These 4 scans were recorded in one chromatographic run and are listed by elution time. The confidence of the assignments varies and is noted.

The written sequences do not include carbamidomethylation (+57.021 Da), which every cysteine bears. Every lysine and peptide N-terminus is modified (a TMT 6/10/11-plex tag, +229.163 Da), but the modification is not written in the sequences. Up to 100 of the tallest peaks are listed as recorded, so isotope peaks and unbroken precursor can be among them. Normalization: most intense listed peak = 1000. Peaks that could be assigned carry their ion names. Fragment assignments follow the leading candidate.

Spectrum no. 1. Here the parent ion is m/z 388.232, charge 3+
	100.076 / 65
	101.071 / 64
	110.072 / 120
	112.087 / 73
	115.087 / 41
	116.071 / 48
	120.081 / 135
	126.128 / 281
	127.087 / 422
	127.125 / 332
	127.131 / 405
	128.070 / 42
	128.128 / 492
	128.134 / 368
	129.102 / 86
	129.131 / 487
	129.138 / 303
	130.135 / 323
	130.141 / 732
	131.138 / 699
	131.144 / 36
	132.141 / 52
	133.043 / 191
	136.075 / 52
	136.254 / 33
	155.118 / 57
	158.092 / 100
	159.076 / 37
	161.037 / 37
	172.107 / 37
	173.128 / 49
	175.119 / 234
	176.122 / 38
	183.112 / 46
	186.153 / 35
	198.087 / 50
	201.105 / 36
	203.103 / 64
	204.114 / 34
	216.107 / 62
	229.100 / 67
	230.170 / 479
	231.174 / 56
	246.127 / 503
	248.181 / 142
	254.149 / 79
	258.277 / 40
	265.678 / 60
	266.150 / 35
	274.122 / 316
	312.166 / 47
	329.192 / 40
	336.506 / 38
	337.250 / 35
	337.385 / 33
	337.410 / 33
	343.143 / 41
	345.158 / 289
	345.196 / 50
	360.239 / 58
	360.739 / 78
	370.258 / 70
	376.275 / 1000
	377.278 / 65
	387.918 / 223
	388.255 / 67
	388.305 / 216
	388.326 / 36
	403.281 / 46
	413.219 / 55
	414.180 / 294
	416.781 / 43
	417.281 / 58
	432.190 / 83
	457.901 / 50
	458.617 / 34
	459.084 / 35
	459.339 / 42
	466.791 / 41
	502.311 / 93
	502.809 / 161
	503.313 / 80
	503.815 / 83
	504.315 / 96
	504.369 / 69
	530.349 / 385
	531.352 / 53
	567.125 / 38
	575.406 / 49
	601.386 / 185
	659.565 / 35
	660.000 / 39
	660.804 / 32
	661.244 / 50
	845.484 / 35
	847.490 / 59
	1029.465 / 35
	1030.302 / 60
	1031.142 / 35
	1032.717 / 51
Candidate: unknown

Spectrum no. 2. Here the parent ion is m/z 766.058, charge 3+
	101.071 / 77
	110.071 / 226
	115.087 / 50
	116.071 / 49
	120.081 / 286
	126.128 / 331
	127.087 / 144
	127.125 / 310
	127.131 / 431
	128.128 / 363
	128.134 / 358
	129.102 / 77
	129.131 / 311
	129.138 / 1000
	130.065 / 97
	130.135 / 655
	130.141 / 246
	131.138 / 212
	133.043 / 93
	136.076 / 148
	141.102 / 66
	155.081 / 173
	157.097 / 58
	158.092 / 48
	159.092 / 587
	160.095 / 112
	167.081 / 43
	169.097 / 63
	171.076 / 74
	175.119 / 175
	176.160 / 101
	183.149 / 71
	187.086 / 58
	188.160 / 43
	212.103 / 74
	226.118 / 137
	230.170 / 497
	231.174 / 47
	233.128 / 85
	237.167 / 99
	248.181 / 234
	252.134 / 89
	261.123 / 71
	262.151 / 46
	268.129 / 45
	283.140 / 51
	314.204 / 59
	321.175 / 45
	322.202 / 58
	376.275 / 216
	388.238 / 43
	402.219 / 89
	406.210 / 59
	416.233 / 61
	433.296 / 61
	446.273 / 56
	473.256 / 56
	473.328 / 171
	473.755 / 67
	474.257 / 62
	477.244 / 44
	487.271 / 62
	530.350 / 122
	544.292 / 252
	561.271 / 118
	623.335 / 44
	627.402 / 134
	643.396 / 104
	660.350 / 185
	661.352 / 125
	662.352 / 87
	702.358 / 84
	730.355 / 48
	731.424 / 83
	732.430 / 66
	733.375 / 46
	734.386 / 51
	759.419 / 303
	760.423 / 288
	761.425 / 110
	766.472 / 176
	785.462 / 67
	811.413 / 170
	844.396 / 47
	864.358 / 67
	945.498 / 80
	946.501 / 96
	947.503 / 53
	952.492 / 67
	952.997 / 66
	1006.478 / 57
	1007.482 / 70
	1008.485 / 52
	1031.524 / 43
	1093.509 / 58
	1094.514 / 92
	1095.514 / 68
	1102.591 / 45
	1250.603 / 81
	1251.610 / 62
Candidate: no reliable match
Some peaks fit a peptide that may have been co-isolated: GTNTGVWVGVSGSEASEALSR/3 at m/z 765.06, with 175.119 is y1; 262.151 is y2; 388.238 is b2; 446.273 is y4; 660.350 is b5; 662.352 is y6; 759.419 is b6; 945.498 is b7; 1006.478 is y10; 1093.509 is y11

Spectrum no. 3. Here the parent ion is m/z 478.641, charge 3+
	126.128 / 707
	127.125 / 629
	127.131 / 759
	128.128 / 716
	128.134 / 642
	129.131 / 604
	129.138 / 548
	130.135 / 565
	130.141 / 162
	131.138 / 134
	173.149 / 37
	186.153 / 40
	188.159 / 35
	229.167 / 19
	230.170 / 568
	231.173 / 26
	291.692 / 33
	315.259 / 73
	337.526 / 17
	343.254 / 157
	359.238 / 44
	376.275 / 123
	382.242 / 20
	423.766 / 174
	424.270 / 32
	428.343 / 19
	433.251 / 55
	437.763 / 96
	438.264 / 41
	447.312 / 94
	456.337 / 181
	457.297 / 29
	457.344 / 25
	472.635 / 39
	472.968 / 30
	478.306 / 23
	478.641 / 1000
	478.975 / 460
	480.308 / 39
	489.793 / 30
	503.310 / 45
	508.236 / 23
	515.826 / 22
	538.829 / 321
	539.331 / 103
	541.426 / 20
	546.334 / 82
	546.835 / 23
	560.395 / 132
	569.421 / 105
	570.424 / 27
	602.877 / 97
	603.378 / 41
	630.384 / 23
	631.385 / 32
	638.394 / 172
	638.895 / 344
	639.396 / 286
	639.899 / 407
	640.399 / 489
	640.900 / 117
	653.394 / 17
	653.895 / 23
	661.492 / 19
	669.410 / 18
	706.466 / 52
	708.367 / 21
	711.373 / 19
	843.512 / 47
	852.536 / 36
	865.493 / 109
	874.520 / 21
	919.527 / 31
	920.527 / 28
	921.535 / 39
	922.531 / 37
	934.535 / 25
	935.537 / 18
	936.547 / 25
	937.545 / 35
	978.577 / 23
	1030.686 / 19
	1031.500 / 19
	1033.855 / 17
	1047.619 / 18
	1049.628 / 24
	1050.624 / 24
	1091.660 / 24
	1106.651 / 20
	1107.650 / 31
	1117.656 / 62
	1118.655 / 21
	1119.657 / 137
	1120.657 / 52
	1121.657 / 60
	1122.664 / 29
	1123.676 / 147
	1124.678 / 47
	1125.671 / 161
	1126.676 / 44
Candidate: unassigned

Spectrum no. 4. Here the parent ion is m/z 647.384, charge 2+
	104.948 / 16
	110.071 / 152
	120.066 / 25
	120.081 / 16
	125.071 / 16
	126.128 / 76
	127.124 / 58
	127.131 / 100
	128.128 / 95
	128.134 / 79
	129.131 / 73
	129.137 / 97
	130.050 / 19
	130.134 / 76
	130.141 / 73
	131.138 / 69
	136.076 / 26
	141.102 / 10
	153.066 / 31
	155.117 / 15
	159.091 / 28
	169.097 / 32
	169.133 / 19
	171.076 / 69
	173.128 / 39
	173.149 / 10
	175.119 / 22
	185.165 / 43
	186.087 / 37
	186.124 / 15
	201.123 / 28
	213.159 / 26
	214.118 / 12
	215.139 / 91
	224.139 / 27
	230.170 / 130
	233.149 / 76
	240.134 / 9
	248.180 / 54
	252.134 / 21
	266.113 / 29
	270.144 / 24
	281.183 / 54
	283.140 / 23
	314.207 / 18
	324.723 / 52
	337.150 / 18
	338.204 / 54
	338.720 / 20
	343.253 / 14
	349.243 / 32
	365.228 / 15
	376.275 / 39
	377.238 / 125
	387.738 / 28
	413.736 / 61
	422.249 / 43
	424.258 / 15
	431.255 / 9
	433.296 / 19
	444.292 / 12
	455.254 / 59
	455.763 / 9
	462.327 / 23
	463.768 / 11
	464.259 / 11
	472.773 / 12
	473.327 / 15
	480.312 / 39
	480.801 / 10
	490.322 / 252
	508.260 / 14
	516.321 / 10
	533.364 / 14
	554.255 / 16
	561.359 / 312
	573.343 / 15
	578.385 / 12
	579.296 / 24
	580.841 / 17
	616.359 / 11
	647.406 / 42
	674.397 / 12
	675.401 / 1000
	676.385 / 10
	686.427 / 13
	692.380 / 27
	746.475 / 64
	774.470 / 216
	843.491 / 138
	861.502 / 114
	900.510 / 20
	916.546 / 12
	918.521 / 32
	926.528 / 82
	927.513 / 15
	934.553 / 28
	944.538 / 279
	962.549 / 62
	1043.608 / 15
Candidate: none found

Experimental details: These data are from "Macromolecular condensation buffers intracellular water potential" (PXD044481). The origin of the sample is Mus musculus. Sample details: material: primary lung fibroblasts; tmt channels: control, hypoosmotic, hyperosmotic, low temperature, high temperature (duplicates) mixed in one run. Peptides were produced with trypsin as the protease. MS instrument: Q Exactive | fragmentation: HCD.